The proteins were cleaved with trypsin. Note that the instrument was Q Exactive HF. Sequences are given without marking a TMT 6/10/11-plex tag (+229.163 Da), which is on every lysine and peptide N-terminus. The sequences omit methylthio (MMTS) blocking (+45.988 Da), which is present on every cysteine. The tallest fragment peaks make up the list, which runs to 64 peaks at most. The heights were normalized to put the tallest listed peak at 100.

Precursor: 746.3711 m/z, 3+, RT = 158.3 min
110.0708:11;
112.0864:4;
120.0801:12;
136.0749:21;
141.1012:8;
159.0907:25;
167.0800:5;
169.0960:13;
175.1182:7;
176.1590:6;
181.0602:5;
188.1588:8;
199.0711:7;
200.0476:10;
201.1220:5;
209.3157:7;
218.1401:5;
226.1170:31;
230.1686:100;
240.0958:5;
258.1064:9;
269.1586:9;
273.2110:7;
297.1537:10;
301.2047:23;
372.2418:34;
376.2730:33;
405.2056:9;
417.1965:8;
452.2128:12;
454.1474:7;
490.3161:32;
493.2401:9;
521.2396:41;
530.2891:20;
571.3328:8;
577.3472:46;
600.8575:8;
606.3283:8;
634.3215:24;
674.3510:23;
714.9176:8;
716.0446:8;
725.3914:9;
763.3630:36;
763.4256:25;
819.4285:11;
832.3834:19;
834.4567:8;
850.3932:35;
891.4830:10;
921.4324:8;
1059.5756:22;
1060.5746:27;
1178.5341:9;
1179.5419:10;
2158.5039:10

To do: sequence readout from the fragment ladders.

Precursor (3+) at m/z 746.3711: neutral mass 2236.091 Da.

Starting from water plus a proton (19.018), the y series reads from the C-terminus:
y1 376.2730: +357.2552 = K(+229.16)
y2 490.3161: +114.0431 = N
y3 577.3472: +87.0311 = S
y4 763.4256: +186.0784 = W
y5 834.4567: +71.0311 = A
y6 891.4830: +57.0263 = G
y8 1059.5756: +168.0926 = a mass that would fit A + P
What remains between the final y ion and the whole peptide (MH+)? 1177.52 = an open gap

b series | from N-terminus | start H+ (1.007):
b1 301.2047: +300.1974 = A with the terminal +229.16
b2 372.2418: +71.0371 = A
b3 521.2396: +148.9978 = C(+45.99)
b4 634.3215: +113.0819 = L/I
b5 763.3630: +129.0415 = E
b6 850.3932: +87.0302 = S
b7 921.4324: +71.0392 = A
b9 1178.5341: +257.1017 = a mass that would fit A + W, or E + Q

What the steps support is AACLESA{257.1017}{168.0926}GAWSNK; they leave the rest open. Each L may be isoleucine.

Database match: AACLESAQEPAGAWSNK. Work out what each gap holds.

257.1017: QE, 257.101 by calculation
168.0926: PA, 168.090 by calculation
The peptide's calculated mass is 2236.102 Da.

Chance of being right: 0.99
Fragment assignments: 141.1012 internal PA-CO | 159.0907 Imm-W | 169.0960 internal PA | 226.1170 internal PAG | 230.1686 tag ion | 240.0958 internal QE-H2O | 258.1064 internal QE | 273.2110 a1 | 297.1537 internal PAGA | 301.2047 b1 | 372.2418 b2 | 376.2730 y1 | 490.3161 y2 | 493.2401 a3 | 521.2396 b3 | 530.2891 y8²⁺ | 577.3472 y3 | 606.3283 a4 | 634.3215 b4 | 763.3630 b5 | 763.4256 y4 | 832.3834 b6-H2O | 834.4567 y5 | 850.3932 b6 | 891.4830 y6 | 921.4324 b7 | 1059.5756 y8 | 1060.5746 y8 isotope | 1178.5341 b9 | 1179.5419 b9 isotope